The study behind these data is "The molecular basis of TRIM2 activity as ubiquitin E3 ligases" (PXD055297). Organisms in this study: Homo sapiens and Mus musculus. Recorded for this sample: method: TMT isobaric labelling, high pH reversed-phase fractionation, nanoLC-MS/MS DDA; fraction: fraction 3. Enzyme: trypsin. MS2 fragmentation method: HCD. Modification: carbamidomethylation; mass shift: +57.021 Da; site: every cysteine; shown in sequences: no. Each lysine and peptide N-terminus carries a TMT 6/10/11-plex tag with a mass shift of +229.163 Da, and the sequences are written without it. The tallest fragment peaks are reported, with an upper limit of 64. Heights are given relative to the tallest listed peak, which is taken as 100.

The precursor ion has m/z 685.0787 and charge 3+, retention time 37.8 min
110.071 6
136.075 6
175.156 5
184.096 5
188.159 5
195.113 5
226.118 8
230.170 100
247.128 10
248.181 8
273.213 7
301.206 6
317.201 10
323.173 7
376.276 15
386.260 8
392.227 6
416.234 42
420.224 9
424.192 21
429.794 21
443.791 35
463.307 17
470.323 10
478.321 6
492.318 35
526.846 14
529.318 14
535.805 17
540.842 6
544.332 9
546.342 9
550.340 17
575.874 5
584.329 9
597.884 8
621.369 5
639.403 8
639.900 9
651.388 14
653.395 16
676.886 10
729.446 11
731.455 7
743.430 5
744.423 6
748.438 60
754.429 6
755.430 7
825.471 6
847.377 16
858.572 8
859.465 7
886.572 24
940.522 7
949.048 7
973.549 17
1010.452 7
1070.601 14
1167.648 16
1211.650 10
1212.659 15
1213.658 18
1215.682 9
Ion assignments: 376.28 [y1]; 463.31 [y2]; 550.34 [y3]; 651.39 [y4]; 748.44 [y5]; 973.55 [y7]; 1070.60 [y8]; 535.81 [y8^2]; 1167.65 [y9]; 584.33 [y9^2]; 301.21 [b1]; 416.23 [b2]; 529.32 [b3]; 886.57 [b4]; 443.79 [b4^2]; 492.32 [b5^2]; 540.84 [b6^2]; 653.40 [b8^2]; 859.47 [y6-NH3]; 273.21 [a1]; 195.11 [int. PP]; 226.12 [int. PQ]; 323.17 [int. PPQ]; 420.22 [int. PPPQ]; 230.17 [intact tag]
Call: ADLKPPPQPTSSK
Probability: 99%
Chemical formula: C84[13C]12H160N19[15N]3O26 | Monoisotopic mass: 2052.2188 Da | Error: -2.2 ppm | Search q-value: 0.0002 | Protein match: CST complex subunit CTC1 (Ctc1, Q5SUQ9) | Position in protein: 327-339 | Taxon: Mus musculus | Precursor neutral mass: 2052.214 Da | Order taken from the database: P7-Q8